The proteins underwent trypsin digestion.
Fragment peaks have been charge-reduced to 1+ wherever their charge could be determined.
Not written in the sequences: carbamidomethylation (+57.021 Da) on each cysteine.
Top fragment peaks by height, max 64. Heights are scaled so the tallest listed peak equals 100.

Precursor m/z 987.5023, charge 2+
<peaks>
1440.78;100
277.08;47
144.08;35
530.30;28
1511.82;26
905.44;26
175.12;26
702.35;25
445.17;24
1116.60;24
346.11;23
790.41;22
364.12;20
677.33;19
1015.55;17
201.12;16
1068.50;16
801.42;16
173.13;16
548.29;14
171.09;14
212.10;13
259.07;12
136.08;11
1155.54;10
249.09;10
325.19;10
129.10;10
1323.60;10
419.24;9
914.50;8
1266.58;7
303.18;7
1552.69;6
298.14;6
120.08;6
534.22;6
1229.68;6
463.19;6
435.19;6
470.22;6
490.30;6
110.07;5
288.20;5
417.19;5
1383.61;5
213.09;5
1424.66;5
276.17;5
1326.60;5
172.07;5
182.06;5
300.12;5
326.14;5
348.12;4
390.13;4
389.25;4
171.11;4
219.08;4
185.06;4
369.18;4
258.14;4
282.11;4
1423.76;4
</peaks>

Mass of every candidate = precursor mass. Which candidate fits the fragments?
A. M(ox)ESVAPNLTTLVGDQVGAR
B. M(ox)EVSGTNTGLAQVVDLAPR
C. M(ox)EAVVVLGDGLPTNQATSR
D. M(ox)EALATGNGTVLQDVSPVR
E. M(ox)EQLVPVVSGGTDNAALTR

A (M(ox)ESVAPNLTTLVGDQVGAR). Looking at matched b and y ions, we get 15 for A, 4 for B, 3 for C, 3 for D and 4 for E.

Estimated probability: 0.99
Annotated peaks:
- 171.11: int(VA)
- 175.12: y1
- 212.10: int(PN)
- 213.09: b2-CH4SO
- 249.09: a2
- 258.14: int(SVA)
- 259.07: b2-H2O
- 277.08: b2
- 303.18: y3
- 325.19: int(PNL)
- 346.11: b3-H2O
- 364.12: b3
- 445.17: b4-H2O
- 463.19: b4
- 470.22: b5-CH4SO
- 530.30: y5
- 534.22: b5
- 702.35: y7
- 801.42: y8
- 914.50: y9
- 1015.55: y10
- 1116.60: y11
- 1229.68: y12
- 1423.76: y14-NH3
- 1440.78: y14
- 1511.82: y15